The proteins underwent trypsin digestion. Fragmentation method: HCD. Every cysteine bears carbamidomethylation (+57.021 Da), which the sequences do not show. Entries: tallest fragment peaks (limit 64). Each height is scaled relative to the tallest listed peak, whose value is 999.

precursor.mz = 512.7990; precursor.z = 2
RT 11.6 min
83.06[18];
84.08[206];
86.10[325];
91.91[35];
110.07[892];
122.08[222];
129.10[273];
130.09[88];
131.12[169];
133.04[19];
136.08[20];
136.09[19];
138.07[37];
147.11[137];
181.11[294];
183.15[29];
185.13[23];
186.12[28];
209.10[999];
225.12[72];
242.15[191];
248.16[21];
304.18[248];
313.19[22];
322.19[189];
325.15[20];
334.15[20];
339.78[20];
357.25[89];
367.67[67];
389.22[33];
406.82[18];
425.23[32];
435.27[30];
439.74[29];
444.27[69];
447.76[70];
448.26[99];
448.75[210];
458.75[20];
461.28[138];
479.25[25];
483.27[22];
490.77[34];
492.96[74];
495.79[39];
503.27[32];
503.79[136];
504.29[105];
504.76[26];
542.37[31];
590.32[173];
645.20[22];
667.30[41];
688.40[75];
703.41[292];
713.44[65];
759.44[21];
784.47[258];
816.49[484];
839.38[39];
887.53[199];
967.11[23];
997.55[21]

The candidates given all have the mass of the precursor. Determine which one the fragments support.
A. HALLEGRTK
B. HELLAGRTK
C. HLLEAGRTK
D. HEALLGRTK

A: HALLEGRTK.

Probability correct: 99%
Peaks accounted for:
* 209.10 = b_2
* 110.07 = immonium H
* 816.49 = y_7
* 86.10 = immonium L/I
* 181.11 = a_2
* 703.41 = y_6
* 129.10 = y_1-H2O
* 304.18 = b_3-H2O
* 84.08 = immonium K-NH3
* 887.53 = y_8
* 322.19 = b_3
* 590.32 = y_5
* 461.28 = y_4
* 147.11 = y_1
* 503.79 = prec-H2O(2+)
* 504.29 = prec-NH3(2+)
* 130.09 = y_1-NH3
* 444.27 = y_8(2+)
* 389.22 = b_7(2+)
* 435.27 = b_4
* 439.74 = b_8(2+)
* 185.13 = internal AL